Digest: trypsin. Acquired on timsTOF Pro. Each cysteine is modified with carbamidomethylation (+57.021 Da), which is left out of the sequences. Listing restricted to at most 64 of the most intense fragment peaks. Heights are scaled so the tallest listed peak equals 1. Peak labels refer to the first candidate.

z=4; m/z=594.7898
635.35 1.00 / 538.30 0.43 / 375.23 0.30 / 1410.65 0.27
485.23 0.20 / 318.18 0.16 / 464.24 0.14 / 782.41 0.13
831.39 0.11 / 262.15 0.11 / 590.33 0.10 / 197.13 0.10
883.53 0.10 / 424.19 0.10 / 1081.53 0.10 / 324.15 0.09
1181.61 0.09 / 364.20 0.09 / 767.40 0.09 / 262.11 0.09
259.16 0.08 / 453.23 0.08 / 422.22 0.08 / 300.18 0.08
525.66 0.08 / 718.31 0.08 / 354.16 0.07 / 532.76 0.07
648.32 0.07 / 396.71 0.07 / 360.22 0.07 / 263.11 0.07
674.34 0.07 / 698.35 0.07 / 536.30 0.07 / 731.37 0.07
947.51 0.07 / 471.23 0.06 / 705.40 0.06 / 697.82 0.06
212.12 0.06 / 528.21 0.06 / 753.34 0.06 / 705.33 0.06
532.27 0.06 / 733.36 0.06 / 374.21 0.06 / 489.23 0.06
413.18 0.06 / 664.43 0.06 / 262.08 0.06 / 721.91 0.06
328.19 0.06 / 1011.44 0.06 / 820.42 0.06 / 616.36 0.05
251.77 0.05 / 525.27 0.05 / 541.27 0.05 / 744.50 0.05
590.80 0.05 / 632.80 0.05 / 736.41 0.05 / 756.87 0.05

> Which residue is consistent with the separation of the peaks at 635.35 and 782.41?
Taking the difference yields 147.06, in agreement with phenylalanine (F), residue mass 147.07.

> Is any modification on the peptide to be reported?
None.

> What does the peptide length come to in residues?
19 residues.

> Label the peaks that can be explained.
262.15 = y2 +SR | 375.23 = y3 +L | 538.30 = y4 +Y | 635.35 = y5 +P | 318.18 = y5²⁺ | 782.41 = y6 +F | 262.11 = b2 +FN | 831.39 = b6 | 1081.53 = b8 +HI | 541.27 = b8²⁺ | 590.80 = b9²⁺ +V | 648.32 = b10²⁺ +D | 1410.65 = b11 +D | 532.27 = b8-H2O²⁺ | 532.76 = b8-NH3²⁺ | 374.21 = internal-PYL | 536.30 = internal-WHIV

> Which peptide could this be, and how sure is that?
1. FNVFHWHIVDDPSFPYLSR 0.99

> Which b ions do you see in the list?
b2, b6, b8, b9, b10 and b11.

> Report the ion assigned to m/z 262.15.
m/z 262.15 is labelled y2, which refers to the last 2 residues (SR), charge 1+.